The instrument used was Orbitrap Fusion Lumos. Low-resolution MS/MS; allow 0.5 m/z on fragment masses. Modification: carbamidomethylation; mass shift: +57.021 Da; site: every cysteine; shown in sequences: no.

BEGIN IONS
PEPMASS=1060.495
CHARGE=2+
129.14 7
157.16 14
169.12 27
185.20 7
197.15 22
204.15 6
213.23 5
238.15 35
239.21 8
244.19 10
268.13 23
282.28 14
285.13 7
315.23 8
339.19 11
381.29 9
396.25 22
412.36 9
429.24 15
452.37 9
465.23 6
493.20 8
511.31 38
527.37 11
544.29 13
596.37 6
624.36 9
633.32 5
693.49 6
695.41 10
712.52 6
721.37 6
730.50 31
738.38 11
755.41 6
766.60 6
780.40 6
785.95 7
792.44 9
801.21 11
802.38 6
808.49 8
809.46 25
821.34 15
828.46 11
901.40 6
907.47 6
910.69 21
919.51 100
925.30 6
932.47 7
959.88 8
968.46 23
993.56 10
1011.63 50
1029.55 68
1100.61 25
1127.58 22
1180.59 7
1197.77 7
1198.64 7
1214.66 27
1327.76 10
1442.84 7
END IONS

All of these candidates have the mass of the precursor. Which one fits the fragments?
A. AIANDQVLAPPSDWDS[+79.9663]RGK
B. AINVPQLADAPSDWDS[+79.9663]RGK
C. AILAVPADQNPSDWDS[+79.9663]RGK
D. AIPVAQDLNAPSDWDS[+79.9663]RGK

D. Matching the b and y ions to the spectrum gives 9 for A, 8 for B, 7 for C and 14 for D.

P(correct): 0.99
Annotation: 129.14 = y1-H2O; 157.16 = a2; 185.20 = b2; 204.15 = y2; 282.28 = b3; 381.29 = b4; 429.24 = y4-H3PO4; 452.37 = b5; 527.37 = y4; 544.29 = y5-H3PO4; 624.36 = y5-H2O; 695.41 = b7; 730.50 = y6-H3PO4; 780.40 = a8; 785.95 = y14-H3PO4++; 808.49 = b8; 828.46 = y6; 919.51 = y17-H3PO4++; 932.47 = y8-H3PO4; 968.46 = y17++; 993.56 = b10; 1011.63 = precursor-H3PO4++; 1029.55 = y9-H3PO4; 1100.61 = y10-H3PO4; 1127.58 = y9; 1180.59 = y10-H2O; 1214.66 = y11-H3PO4; 1327.76 = y12-H3PO4; 1442.84 = y13-H3PO4